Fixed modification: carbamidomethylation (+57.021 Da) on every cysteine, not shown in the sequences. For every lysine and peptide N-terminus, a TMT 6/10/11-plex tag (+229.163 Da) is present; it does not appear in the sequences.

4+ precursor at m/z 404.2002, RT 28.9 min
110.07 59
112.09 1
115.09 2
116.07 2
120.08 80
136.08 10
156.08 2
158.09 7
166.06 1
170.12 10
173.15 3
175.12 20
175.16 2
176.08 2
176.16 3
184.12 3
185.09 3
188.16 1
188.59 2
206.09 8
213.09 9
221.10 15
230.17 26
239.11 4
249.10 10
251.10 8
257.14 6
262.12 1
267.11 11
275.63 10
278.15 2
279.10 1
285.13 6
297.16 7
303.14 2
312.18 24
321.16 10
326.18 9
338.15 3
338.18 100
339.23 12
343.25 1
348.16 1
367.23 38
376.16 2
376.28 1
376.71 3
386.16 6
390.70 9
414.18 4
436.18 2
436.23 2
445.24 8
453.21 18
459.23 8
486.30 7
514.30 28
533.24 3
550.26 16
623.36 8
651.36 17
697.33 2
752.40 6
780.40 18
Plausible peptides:
  HFHEHFPDYR, confident, 99%
PTMs: only the fixed ones
Intensity explained: 84%
Backbone bonds with an ion: 9 of 9
From protein: Lanosterol synthase (Lss, Q8BLN5)
Position in protein: 544-553
Protein's organism: Mus musculus
What each peak is:
- immonium H, 110.07
- immonium R-NH3, 112.09
- immonium F, 120.08
- immonium Y, 136.08
- y1-NH3, 158.09
- y1, 175.12
- b1^2, 184.12
- int. PD-CO, 185.09
- int. PD, 213.09
- tag ion, 230.17
- int. HE-CO, 239.11
- int. HE-H2O, 249.10
- int. DY-CO, 251.10
- int. FH-CO, 257.14
- int. HE, 267.11
- y4^2, 275.63
- int. DY, 279.10
- int. FH, 285.13
- y2-NH3, 321.16
- b3^2, 326.18
- y2, 338.18
- a1, 339.23
- b1, 367.23
- b4^2, 390.70
- int. FHE, 414.18
- y3-NH3, 436.18
- y3, 453.21
- b5^2, 459.23
- a2, 486.30
- b2, 514.30
- y4-NH3, 533.24
- y4, 550.26
- a3, 623.36
- b3, 651.36
- y5, 697.33
- a4, 752.40
- b4, 780.40

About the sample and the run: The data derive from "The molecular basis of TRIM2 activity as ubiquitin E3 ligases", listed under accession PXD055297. Species in the dataset: Homo sapiens and Mus musculus. Experimental condition: method: TMT isobaric labelling, high pH reversed-phase fractionation, nanoLC-MS/MS DDA; fraction: fraction 10. The digestion used trypsin. Fragmentation technique: HCD.